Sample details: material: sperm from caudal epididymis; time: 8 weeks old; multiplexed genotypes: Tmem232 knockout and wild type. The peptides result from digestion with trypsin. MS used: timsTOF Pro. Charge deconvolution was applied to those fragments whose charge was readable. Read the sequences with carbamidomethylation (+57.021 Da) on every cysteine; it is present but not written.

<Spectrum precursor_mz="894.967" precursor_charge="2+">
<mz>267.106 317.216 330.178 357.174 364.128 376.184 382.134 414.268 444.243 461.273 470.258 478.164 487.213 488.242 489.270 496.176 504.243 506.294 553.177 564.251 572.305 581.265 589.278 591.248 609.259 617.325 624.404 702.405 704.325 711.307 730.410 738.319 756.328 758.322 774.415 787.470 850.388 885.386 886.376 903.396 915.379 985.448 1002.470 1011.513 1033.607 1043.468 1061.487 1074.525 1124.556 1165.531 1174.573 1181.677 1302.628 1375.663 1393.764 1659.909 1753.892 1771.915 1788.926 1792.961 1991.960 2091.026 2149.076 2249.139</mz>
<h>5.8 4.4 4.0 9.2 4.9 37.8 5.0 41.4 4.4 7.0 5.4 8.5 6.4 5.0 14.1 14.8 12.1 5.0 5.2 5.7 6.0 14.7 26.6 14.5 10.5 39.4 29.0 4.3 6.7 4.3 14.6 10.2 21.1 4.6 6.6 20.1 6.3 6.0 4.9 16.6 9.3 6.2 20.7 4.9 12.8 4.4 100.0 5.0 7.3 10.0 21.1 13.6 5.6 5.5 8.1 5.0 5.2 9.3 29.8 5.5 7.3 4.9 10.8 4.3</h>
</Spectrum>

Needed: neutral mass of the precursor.
A neutral mass of 1787.919 Da follows from (m/z − 1.00728) × 2.

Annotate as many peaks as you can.
y3 317.216 | y4 414.268 | y6 624.404 | y7 787.470 | y9 1033.607 | y14 1659.909 | b2 267.106 | b3 382.134 | b4 496.176 | b5 609.259 | b6 756.328 | b7 903.396 | b8 1002.470 | b9 1165.531 | b11 1375.663 | b3-H2O 364.128 | b4-H2O 478.164 | b5-H2O 591.248 | b6-H2O 738.319 | b7-H2O 885.386 | b7-NH3 886.376 | b8-NH3 985.448 | a5 581.265 | prec 1788.926

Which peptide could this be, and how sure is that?
EHDNLFFVYPIPLGK, 99%

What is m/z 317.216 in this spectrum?
You are looking at y3 at m/z 317.216, which corresponds to the last 3 residues (LGK), charge 1+.

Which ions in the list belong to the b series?
b2, b3, b4, b5, b6, b7, b8, b9 and b11.

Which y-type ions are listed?
y3, y4, y6, y7, y9 and y14.

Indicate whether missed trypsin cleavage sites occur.
None present.